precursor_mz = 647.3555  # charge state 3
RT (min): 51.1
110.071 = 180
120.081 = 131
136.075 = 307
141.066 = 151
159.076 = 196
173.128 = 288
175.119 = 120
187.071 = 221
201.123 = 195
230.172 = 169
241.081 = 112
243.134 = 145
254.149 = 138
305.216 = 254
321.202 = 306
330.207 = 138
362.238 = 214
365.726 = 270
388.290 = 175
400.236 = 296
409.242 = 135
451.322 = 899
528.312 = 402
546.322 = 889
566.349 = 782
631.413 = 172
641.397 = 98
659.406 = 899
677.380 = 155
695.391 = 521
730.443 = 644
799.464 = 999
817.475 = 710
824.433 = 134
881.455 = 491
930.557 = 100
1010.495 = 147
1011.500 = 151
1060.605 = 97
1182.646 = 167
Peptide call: (tmtpro)-GPSLASLEGEEDK(tmtpro), 99%
Calculated mass: 1939.0395 Da; Share of listed intensity explained: 78%; Source protein: A-kinase anchor protein 1, mitochondrial (AKAP1, Q92667); Neutral mass: 1939.045 Da; Order not fixed by the main ion series: P2-S3
Labelled peaks:
m/z 141.066: internal AS-H2O
m/z 159.076: internal AS
m/z 173.128: internal SL-CO
m/z 187.071: internal EG
m/z 201.123: internal SL
m/z 243.134: internal LE
m/z 305.216: intact tag
m/z 362.238: b1
m/z 451.322: y1
m/z 528.312: b3-H2O
m/z 546.322: b3
m/z 566.349: y2
m/z 631.413: a4
m/z 641.397: b4-H2O
m/z 659.406: b4
m/z 677.380: y3-H2O
m/z 695.391: y3
m/z 730.443: b5
m/z 799.464: b6-H2O
m/z 817.475: b6
m/z 824.433: y4
m/z 881.455: y5
m/z 930.557: b7
m/z 1010.495: y6
m/z 1011.500: y6+i

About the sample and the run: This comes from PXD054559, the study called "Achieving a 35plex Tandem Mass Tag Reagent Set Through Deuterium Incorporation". Organism of origin: Homo sapiens. Enzymatic digestion was performed using trypsin. Spectra were acquired by HCD fragmentation.